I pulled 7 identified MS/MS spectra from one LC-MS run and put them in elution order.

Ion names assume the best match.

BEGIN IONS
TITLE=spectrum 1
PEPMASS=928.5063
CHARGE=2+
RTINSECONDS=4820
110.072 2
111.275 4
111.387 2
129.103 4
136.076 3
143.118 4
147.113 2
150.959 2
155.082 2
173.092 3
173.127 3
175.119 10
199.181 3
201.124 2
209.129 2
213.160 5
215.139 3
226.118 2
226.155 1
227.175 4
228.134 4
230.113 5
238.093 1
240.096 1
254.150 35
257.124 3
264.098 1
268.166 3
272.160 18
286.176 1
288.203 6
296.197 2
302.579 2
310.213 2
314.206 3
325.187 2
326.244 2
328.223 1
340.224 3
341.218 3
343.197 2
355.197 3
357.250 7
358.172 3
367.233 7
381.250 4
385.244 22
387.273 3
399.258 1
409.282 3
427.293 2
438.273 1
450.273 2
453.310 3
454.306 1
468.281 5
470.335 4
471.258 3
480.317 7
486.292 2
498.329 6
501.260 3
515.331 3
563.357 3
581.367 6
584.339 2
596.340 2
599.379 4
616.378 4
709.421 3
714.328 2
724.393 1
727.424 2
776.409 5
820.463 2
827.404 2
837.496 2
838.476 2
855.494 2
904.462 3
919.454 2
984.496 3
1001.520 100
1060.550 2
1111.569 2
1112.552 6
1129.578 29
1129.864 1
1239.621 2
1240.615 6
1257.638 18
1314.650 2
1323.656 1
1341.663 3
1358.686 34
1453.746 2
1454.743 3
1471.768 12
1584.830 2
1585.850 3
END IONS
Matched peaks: 155.082 is b(2)-H2O; 173.092 is b(2); 173.127 is int(TV-CO); 175.119 is y(1); 199.181 is int(LL-CO); 201.124 is int(TV); 213.160 is int(VL); 215.139 is int(LT); 226.118 is int(QP); 227.175 is int(LL); 228.134 is int(QV); 230.113 is int(TQ); 254.150 is b(3)-H2O; 257.124 is int(QQ); 272.160 is b(3); 288.203 is y(2); 296.197 is int(TVL-H2O); 310.213 is int(LLT-H2O); 314.206 is int(TVL); 325.187 is int(LTQ-H2O); 326.244 is int(VLL); 328.223 is int(LLT); 341.218 is int(QVL); 343.197 is int(LTQ); 357.250 is a(4); 358.172 is int(TQQ); 367.233 is b(4)-H2O; 385.244 is b(4); 387.273 is y(3); 427.293 is int(TVLL); 470.335 is a(5); 471.258 is int(LTQQ); 480.317 is b(5)-H2O; 498.329 is b(5); 501.260 is y(8)(2+); 515.331 is y(4); 581.367 is b(6)-H2O; 599.379 is b(6); 616.378 is y(5); 709.421 is b(7)-H2O; 714.328 is int(PQC[+57.0215]TQV); 776.409 is y(6); 855.494 is b(8); 904.462 is y(7); 984.496 is y(8)-NH3; 1001.520 is y(8); 1111.569 is y(9)-H2O; 1112.552 is y(9)-NH3; 1129.578 is y(9); 1239.621 is y(10)-H2O; 1257.638 is y(10); 1358.686 is y(11); 1453.746 is y(12)-H2O; 1454.743 is y(12)-NH3; 1471.768 is y(12)
Proposed sequence: ATVLLTQQPQC[+57.0215]TQVLR
Assignment confidence: near certain
Lower-ranked matches: -
Monoisotopic mass: 1854.9986 Da | Error: -0.3 ppm | From protein: Apolipophorin (GEV33_014302, A0A8J6LD42) | Location: 73-88 | Species: Tenebrio molitor

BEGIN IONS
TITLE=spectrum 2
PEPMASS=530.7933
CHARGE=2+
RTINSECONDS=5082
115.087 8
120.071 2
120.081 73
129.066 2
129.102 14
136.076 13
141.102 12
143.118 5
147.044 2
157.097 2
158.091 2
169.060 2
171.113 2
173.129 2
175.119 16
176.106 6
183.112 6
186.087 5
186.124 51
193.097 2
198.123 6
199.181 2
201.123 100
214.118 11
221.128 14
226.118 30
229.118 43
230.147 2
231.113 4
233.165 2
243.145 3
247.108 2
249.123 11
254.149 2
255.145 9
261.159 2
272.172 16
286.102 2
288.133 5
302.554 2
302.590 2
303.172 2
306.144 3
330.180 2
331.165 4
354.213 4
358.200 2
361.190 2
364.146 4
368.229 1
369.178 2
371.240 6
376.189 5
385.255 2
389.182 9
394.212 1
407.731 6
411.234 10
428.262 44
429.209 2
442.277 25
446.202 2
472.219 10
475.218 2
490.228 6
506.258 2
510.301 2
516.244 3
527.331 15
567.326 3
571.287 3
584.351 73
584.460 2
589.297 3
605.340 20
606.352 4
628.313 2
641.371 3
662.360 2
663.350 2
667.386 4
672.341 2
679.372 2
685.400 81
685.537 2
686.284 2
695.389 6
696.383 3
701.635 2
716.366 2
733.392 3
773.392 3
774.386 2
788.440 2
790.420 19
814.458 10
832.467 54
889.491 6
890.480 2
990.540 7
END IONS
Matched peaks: 120.081 is imm. F; 129.102 is int(GV-CO); 157.097 is int(GV); 158.091 is y(1)-NH3; 175.119 is y(1); 201.123 is a(2); 214.118 is int(GVG); 221.128 is int(FT-CO); 229.118 is b(2); 231.113 is int(FT-H2O); 233.165 is int(LF-CO); 249.123 is int(FT); 254.149 is int(VGP); 261.159 is int(LF); 288.133 is int(FTG-H2O); 306.144 is int(FTG); 354.213 is y(3)-NH3; 371.240 is y(3); 376.189 is b(3); 407.731 is y(8)-H2O(2+); 411.234 is y(4)-NH3; 428.262 is y(4); 510.301 is y(5)-NH3; 516.244 is b(5)-H2O; 527.331 is y(5); 567.326 is y(6)-NH3; 584.351 is y(6); 667.386 is y(7)-H2O; 672.341 is b(7)-H2O; 685.400 is y(7); 814.458 is y(8)-H2O; 832.467 is y(8)
Proposed sequence: DLFTGVGPVR
Assignment confidence: near certain
Lower-ranked matches: -
Monoisotopic mass: 1059.5713 Da | Error: +0.7 ppm | From protein: Uncharacterized protein (GEV33_013483, A0A8J6H768) | Location: 242-251 | Species: Tenebrio molitor

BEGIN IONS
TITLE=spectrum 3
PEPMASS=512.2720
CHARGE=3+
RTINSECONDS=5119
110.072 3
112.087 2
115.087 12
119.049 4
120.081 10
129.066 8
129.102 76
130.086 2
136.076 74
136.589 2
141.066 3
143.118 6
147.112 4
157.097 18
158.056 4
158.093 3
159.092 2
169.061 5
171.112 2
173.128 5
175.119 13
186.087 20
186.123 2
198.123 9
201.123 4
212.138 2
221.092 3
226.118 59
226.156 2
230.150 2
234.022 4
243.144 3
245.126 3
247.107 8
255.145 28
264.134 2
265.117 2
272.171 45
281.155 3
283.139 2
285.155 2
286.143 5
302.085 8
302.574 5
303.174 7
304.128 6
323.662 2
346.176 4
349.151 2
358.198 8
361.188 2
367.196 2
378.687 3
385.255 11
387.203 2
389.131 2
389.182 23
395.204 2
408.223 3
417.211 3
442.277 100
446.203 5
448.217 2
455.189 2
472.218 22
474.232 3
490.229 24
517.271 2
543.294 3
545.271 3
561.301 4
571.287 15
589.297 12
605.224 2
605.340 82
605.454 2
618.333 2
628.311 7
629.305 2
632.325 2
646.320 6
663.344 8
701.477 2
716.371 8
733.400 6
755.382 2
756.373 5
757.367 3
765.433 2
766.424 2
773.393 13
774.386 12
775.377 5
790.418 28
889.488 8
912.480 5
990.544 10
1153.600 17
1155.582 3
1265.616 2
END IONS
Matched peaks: 112.087 is imm. R-NH3; 129.102 is a(2); 136.076 is imm. Y; 136.589 is y(2)(2+); 143.118 is int(GI-CO); 157.097 is b(2); 158.093 is y(1)-NH3; 171.112 is int(GI); 173.128 is int(TV-CO); 175.119 is y(1); 186.087 is int(GQ); 198.123 is int(PQ-CO); 201.123 is int(TV); 221.092 is int(YG); 226.118 is int(PQ); 226.156 is a(3); 247.107 is int(YT-H2O); 255.145 is y(2)-NH3; 265.117 is int(YT); 272.171 is y(2); 285.155 is int(VGQ); 303.174 is y(5)(2+); 349.151 is int(GQY); 385.255 is y(3); 387.203 is y(7)-NH3(2+); 389.182 is int(PQY); 442.277 is y(4); 448.217 is int(VGQY); 490.229 is int(PQYT); 545.271 is b(5); 589.297 is int(PQYTV); 605.340 is y(5); 628.311 is b(6)-H2O; 632.325 is y(11)-H2O(2+); 646.320 is b(6); 716.371 is y(6)-NH3; 733.400 is y(6); 773.393 is y(7)-NH3; 790.418 is y(7); 889.488 is y(8); 990.544 is y(9); 1153.600 is y(10)
Proposed sequence: GVPQYTVGQYGIPR
Assignment confidence: near certain
Lower-ranked matches: -
Monoisotopic mass: 1533.7940 Da | Error: +0.1 ppm | From protein: 56 kDa early-staged encapsulation-inducing protein (enp-2, Q9Y1W6) | Location: 507-520 | Species: Tenebrio molitor

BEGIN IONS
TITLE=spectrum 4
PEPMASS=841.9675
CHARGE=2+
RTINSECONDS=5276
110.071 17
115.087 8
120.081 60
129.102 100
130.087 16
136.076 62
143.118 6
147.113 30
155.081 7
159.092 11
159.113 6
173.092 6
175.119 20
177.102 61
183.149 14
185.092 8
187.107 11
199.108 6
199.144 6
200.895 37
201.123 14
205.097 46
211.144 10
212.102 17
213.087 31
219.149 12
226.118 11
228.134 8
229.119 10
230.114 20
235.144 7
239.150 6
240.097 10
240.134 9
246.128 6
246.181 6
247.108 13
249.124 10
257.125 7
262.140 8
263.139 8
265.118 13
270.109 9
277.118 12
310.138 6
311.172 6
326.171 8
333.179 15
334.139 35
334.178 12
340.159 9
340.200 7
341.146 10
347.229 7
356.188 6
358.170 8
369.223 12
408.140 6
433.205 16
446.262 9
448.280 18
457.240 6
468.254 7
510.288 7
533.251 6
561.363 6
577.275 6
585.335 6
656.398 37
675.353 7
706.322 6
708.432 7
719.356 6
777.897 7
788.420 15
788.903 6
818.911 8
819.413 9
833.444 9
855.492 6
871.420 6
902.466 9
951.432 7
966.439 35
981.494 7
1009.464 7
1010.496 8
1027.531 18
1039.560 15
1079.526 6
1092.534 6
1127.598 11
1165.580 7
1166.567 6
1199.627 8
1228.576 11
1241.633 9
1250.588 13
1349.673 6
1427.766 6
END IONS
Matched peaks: 129.102 is y(1)-H2O; 130.087 is y(1)-NH3; 147.113 is y(1); 239.150 is b(2)-H2O; 240.134 is b(2)-NH3; 262.140 is y(2); 333.179 is y(3); 446.262 is y(4); 656.398 is y(6); 1027.531 is b(10)
Proposed sequence: KQGGLGQMNIPLLADK
Assignment confidence: very likely
Lower-ranked matches: -
Monoisotopic mass: 1681.9185 Da | Error: +1.1 ppm | From protein: thioredoxin-dependent peroxiredoxin (GEV33_009114, A0A8J6LHL4) | Location: 90-105 | Species: Tenebrio molitor

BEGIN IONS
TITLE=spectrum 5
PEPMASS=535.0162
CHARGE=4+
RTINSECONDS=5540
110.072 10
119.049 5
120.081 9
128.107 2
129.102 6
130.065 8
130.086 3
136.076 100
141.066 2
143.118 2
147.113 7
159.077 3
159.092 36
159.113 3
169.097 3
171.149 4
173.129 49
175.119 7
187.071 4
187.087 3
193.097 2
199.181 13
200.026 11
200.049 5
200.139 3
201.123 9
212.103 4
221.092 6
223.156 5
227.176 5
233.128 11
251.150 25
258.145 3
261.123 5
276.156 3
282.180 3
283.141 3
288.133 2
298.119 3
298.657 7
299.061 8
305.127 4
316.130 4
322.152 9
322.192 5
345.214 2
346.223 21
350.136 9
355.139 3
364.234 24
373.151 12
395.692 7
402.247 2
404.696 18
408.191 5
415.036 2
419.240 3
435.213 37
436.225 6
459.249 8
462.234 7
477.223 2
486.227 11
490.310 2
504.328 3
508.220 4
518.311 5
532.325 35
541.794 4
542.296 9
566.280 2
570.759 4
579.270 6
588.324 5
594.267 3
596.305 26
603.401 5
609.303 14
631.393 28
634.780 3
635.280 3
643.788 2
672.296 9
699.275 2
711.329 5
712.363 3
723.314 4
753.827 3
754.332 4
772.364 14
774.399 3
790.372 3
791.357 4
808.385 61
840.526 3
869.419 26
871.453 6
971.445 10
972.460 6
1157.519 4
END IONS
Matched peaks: 110.072 is imm. H; 120.081 is imm. F; 136.076 is imm. Y; 159.077 is int(GE-CO); 159.092 is imm. W; 169.097 is int(PA); 175.119 is y(1); 187.071 is int(GE); 193.097 is int(YG-CO); 199.181 is int(LL-CO); 221.092 is int(YG); 223.156 is a(2); 227.176 is int(LL); 233.128 is int(YP-CO); 251.150 is b(2); 261.123 is int(YP); 282.180 is int(LPA); 288.133 is int(EW-CO); 298.119 is int(EW-H2O); 298.657 is y(4)(2+); 316.130 is int(EW); 322.192 is y(2); 346.223 is b(3)-H2O; 350.136 is int(YGE); 355.139 is int(GEW-H2O); 364.234 is b(3); 373.151 is int(GEW); 395.692 is y(6)-H2O(2+); 404.696 is y(6)(2+); 459.249 is y(3); 477.223 is y(7)-H2O(2+); 486.227 is y(7)(2+); 504.328 is a(5); 532.325 is b(5); 570.759 is y(8)-NH3(2+); 579.270 is y(8)(2+); 596.305 is y(4); 603.401 is a(6); 631.393 is b(6); 634.780 is y(9)-H2O(2+); 635.280 is y(9)-NH3(2+); 643.788 is y(9)(2+); 672.296 is y(10)(2+); 711.329 is y(5); 753.827 is y(11)(2+); 754.332 is y(11)(2+) iso1; 790.372 is y(6)-H2O; 791.357 is y(6)-NH3; 808.385 is y(6); 971.445 is y(7); 1157.519 is y(8)
Proposed sequence: HLLPAVYGEWYPDHHFR
Assignment confidence: near certain
Lower-ranked matches: -
Monoisotopic mass: 2136.0330 Da | Error: +1.3 ppm

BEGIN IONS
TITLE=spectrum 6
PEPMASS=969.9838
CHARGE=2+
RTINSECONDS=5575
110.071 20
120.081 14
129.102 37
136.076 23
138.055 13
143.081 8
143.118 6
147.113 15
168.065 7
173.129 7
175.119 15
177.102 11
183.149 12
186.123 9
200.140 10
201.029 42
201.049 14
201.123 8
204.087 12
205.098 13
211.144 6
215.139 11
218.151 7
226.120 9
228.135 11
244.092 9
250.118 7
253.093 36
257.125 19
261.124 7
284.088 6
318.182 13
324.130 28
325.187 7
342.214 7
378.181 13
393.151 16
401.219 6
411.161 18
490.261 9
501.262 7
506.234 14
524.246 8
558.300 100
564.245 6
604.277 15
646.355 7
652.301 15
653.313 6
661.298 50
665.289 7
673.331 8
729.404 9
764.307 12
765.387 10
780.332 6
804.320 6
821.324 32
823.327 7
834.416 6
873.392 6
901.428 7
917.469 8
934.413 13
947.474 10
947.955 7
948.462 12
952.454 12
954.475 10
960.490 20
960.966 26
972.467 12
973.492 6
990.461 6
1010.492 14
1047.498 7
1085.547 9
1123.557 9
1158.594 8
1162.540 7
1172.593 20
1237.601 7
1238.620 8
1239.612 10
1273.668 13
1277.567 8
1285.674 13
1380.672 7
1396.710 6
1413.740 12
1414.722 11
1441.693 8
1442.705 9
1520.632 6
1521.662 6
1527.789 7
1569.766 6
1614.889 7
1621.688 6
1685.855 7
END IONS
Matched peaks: 120.081 is imm. F; 129.102 is y(1)-H2O; 136.076 is imm. Y; 143.081 is b(2); 147.113 is y(1); 200.140 is y(2)-H2O; 201.123 is y(2)-NH3; 218.151 is y(2); 257.125 is b(3); 490.261 is y(6); 646.355 is y(8); 1010.492 is y(12); 1237.601 is y(14); 1441.693 is y(16); 1442.705 is y(16) iso1; 1569.766 is y(17)
Proposed sequence: AANLQGFNLGSGYGVGGASAK
Assignment confidence: very likely
Lower-ranked matches: -
Monoisotopic mass: 1937.9595 Da | Error: -3.3 ppm | From protein: Fibroin heavy chain-like (GEV33_004726, A0A8J6LG41) | Location: 758-778 | Species: Tenebrio molitor
Likely also present: DHASIQLSIAEVDPQTGR (2+), giving 175.119 is y(1); 253.093 is b(2); 324.130 is b(3); 411.161 is b(4); 524.246 is b(5); 558.300 is y(5); 652.301 is b(6); 765.387 is b(7); 1172.593 is y(11); 1285.674 is y(12); 1413.740 is y(13)

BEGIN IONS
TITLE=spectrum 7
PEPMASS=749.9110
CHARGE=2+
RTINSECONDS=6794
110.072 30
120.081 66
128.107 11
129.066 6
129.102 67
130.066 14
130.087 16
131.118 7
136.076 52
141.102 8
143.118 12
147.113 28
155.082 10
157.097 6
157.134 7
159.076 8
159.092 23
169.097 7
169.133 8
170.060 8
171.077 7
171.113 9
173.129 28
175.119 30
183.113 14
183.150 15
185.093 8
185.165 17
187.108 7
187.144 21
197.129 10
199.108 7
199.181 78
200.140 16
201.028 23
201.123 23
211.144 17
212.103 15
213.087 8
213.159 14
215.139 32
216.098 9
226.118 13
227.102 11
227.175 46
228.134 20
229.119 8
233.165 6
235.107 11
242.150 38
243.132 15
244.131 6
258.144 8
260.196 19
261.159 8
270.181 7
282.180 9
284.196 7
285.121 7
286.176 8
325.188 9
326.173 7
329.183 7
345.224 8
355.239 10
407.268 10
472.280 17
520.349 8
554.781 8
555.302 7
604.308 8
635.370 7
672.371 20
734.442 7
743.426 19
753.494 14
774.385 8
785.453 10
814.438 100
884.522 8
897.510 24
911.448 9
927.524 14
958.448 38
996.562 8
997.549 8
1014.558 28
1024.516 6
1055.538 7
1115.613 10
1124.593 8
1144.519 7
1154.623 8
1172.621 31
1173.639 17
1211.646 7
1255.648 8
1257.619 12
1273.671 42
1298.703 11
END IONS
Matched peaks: 120.081 is imm. F; 129.102 is y(1)-H2O; 130.087 is y(1)-NH3; 136.076 is imm. Y; 147.113 is y(1); 173.129 is a(2); 183.113 is b(2)-H2O; 201.123 is b(2); 216.098 is int(GGT); 258.144 is int(GTV); 260.196 is y(2); 407.268 is y(3); 520.349 is y(4); 635.370 is y(5); 734.442 is y(6); 897.510 is y(7); 996.562 is y(8); 1154.623 is y(10); 1211.646 is y(11); 1298.703 is y(12)
Proposed sequence: VTSGGTVYVDIFLK
Assignment confidence: near certain
Lower-ranked matches: -
Monoisotopic mass: 1497.8079 Da | Error: -0.3 ppm | From protein: Apolipophorin (GEV33_014302, A0A8J6LD42) | Location: 1392-1405 | Species: Tenebrio molitor

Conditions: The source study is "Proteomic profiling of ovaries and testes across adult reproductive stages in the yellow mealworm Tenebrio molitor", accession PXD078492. Biological source: Tenebrio molitor. The sample: material: ovary; time: 1 days post-eclosion. Proteolytic enzyme: trypsin. Spectra were recorded on Q Exactive HF using HCD fragmentation.